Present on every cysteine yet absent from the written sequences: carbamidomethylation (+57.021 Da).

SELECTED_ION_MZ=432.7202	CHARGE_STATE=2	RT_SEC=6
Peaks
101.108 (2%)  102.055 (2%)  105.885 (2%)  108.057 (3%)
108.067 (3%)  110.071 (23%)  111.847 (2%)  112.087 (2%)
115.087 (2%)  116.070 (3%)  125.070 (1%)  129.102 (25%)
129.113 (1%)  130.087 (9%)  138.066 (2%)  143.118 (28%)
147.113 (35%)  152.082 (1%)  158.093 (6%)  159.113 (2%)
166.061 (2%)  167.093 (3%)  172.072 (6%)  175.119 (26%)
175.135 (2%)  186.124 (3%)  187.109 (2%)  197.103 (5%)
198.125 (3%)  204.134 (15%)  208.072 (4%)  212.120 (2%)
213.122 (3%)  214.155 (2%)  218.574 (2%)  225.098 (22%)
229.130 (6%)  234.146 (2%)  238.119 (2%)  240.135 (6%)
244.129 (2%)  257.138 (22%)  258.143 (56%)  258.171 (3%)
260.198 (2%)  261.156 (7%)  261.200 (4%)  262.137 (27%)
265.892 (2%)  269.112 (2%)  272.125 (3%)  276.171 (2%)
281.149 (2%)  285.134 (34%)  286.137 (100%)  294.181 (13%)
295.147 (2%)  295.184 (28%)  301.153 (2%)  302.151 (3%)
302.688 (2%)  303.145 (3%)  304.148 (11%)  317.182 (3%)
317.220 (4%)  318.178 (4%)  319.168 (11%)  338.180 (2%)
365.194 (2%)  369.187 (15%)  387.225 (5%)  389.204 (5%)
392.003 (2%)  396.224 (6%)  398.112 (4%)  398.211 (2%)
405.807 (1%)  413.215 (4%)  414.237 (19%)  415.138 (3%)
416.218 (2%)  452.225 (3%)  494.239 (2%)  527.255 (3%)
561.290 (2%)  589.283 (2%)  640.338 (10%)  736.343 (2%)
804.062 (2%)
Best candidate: SHLNHEK
P(correct): 0.98
Formula: C36H57N13O12
Calculated monoisotopic mass: 863.4250 Da
Explained intensity: 44%
Stretches of unproven order: none
Labelled peaks: 286.14 [b5-H2O(2+)], 258.14 [y2-H2O], 147.11 [y1], 129.10 [y1-H2O], 110.07 [imm. H], 225.10 [b2], 640.34 [y5], 130.09 [y1-NH3], 389.20 [y6(2+)], 197.10 [a2], 413.22 [y3], 452.23 [b4], 527.26 [y4], 561.29 [a5], 494.24 [LNHE internal], 102.06 [imm. E], 365.19 [HLN internal], 589.28 [b5], 295.15 [b5(2+)], 101.11 [imm. K], 338.18 [b3]

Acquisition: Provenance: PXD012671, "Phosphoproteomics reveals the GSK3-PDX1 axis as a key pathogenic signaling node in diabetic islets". Species in the dataset: Homo sapiens and Mus musculus. The sample: material: pancreatic islets. The protease here was trypsin. MS2 spectra: HCD, acquired on Q Exactive.